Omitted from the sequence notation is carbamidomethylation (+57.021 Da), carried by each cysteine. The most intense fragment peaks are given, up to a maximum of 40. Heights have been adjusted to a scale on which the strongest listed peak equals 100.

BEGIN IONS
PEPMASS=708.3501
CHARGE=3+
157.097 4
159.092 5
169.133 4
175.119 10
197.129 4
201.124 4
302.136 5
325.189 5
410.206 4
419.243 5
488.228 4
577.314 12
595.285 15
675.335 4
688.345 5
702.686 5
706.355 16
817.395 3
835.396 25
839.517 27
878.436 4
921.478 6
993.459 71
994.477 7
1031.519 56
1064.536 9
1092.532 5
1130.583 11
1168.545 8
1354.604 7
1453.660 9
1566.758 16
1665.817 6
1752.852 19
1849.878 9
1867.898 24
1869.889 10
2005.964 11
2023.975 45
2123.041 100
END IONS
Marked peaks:
y1	175.119
y3	419.243
y5	577.314
y6	706.355
y7	835.396
y9	1031.519
y10	1130.583
y12	1354.604
y13	1453.660
y14	1566.758
y15	1665.817
y16	1752.852
y17	1867.898
y19	2023.975
b2	157.097
b10	993.459
b11	1092.532
y6-H2O	688.345
y7-H2O	817.395
y17-H2O	1849.878
y19-H2O	2005.964
a11	1064.536
p-NH3³⁺	702.686
p	2123.041
VP-CO internal	169.133
VP internal	197.129
VDS internal	302.136
Sequence: VGVDSVLVADVPVEESAPFR with a calcium ion in place of two protons (+37.947 Da); the site is not settled
How sure: strong, 90%
Observed mass: 2122.028 Da

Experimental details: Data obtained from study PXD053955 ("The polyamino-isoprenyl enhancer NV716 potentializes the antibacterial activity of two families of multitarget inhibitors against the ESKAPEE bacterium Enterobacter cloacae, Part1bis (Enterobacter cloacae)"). The sample under study is from Enterobacter cloacae. Sample details: strain: ATCC 23355; material: cell lysate; extract: streptavidin enrichment of click-labelled proteins. Digestion protease: trypsin. The instrument used was Q Exactive Plus. These are deconvoluted peaks, so an ion of higher charge, the precursor included, can appear at its 1+ m/z.